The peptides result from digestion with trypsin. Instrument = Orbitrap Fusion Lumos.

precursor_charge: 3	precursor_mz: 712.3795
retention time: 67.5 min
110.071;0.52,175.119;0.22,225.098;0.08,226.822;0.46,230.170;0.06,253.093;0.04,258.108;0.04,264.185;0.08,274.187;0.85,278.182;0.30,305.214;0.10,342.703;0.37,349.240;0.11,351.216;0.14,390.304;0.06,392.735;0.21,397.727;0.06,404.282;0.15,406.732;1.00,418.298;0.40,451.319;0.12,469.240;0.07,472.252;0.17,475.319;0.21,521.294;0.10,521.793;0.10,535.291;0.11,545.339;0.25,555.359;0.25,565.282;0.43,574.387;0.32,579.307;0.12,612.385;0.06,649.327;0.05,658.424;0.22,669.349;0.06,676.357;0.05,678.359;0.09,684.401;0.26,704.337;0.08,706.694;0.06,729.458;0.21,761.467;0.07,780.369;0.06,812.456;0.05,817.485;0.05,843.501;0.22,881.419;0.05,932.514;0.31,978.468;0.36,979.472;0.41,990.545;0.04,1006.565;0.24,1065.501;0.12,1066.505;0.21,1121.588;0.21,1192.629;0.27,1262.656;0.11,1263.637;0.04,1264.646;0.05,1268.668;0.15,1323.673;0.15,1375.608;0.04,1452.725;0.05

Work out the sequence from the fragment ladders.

The precursor at m/z 712.3795 with charge 3+ has a neutral mass of 2134.117 Da.

y ions: C-terminus first, starting mass water plus a proton (19.018):
y1 175.119: +156.101 = R
y2 274.187: +99.068 = V
y(n) 545.339: +271.152 = an unread stretch
y(n) 658.424: +113.085 = L/I
y(n) 729.458: +71.034 = A
y(n) 843.501: +114.043 = N
y(n) 1006.565: +163.064 = Y
y(n) 1121.588: +115.023 = D
y(n) 1192.629: +71.041 = A
y(n) 1323.673: +131.044 = M
Difference between MH+ and the last y ion: 811.45 = an unread stretch

For the b series, read from the N-terminus and start from a proton (1.007):
b1 418.298: +417.291 = L/I with the terminal +304.21
b2 555.359: +137.061 = H
b3 684.401: +129.042 = E
b4 812.456: +128.055 = Q

Reading, N- to C-terminus: (tmtpro)-LHEQMADYNAL[271.152]VR (unresolved stretches are given as masses). Mass does not tell L from I, so L stands for either.

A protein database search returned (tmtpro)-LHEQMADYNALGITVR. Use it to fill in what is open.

271.152 Da is GIT, whose residues add up to 271.153.
Total: 2134.117 Da calculated, 2134.117 Da from the precursor.

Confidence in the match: 99%
Assignments:
110.071  immonium H
175.119  y1
258.108  internal EQ
274.187  y2
278.182  b2++
305.214  whole tag
342.703  b3++
390.304  a1
397.727  b4-H2O++
406.732  b4++
418.298  b1
472.252  b5++
545.339  y5
555.359  b2
565.282  b7++
658.424  y6
684.401  b3
706.694  precursor-NH3+++
729.458  y7
812.456  b4
843.501  y8
1006.565  y9
1121.588  y10
1192.629  y11
1323.673  y12